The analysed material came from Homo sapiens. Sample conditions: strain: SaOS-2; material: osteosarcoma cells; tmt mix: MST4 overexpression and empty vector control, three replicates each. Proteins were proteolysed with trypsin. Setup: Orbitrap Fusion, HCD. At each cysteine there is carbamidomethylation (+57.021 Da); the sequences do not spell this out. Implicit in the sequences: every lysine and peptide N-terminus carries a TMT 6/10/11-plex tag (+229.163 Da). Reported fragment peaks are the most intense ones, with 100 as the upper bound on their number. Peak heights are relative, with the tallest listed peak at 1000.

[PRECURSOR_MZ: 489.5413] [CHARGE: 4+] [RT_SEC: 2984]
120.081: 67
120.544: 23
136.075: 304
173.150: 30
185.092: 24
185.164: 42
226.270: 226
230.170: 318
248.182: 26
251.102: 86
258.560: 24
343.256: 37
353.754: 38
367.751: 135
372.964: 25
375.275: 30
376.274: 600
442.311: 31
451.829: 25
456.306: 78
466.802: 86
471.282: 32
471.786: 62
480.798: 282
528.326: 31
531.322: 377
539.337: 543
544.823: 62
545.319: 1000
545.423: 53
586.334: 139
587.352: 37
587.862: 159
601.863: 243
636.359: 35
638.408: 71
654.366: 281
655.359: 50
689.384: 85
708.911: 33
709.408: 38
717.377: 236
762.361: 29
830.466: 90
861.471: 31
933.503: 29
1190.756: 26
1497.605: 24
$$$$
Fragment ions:
545.319	b5^2
376.274	y1
539.337	y2
230.170	tag ion
136.075	Y immonium
480.798	b4^2
654.366	y3
601.863	b6^2
367.751	b2^2
120.081	F immonium
709.408	b8^2 M+1
636.359	y3-H2O
708.911	b8^2
Interpretation: FKPEELVDYK
ID confidence: 0.99
Could also be: none in contention
Monoisotopic mass: 1954.1384 Da | Precursor error: -1.2 ppm | Matched intensity: 61% | Bonds covered: 7 of 9 | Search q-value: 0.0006 | Neutral mass: 1954.136 Da